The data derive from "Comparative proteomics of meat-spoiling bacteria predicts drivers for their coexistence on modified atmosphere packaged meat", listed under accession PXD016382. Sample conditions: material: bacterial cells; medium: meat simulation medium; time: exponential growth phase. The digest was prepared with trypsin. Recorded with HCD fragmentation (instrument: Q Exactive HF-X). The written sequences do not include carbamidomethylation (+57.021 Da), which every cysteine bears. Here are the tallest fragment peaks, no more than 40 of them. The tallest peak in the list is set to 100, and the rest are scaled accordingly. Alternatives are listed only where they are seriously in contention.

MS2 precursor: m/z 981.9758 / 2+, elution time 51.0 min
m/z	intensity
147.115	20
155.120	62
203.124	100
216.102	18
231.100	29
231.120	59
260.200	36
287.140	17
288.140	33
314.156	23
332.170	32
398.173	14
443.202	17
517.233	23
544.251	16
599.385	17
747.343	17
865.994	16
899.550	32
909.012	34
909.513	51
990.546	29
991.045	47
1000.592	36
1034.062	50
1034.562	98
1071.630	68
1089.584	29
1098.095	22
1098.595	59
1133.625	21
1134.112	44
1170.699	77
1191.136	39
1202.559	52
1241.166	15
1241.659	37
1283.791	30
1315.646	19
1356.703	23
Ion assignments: b3-H2O at 288.140, y10 at 1202.559, y11 at 1315.646
Candidates: {"FSAVDQLGENTTTYFNR": "low"}
Measured neutral mass: 1961.937 Da